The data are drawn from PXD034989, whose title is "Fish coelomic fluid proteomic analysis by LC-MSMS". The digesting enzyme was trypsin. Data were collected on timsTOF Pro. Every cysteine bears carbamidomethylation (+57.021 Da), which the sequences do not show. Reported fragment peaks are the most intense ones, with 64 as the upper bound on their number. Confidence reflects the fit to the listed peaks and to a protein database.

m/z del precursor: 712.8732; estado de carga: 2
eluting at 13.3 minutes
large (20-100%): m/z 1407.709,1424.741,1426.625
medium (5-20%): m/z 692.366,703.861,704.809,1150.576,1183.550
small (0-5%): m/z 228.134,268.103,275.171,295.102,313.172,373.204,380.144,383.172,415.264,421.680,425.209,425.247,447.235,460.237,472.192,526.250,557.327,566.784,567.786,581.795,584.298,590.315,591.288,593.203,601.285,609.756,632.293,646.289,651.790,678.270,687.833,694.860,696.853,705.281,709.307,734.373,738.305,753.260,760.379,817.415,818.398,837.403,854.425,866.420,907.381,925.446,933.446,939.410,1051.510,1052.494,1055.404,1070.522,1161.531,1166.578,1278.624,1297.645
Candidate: KLNSGAYTDTVQK
Posterior probability: 0.99
Formula: C61H101N17O22; Theoretical neutral mass: 1423.7307 Da; Error: +0.8 ppm; Intensity explained: 48%; Bond coverage: 8 of 12; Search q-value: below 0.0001; Measured neutral mass: 1423.732 Da
Ions assigned: 275.171 = y2, 425.247 = b4-18, 526.250 = b10^2, 566.784 = b11-18^2, 590.315 = y5, 703.861 = parent-18^2, 734.373 = b7, 817.415 = b8-18, 818.398 = b8-17, 837.403 = y7-17, 854.425 = y7, 925.446 = y8, 933.446 = b9-17, 1051.510 = b10, 1052.494 = y10-17, 1150.576 = b11, 1183.550 = y11, 1278.624 = b12, 1424.741 = parent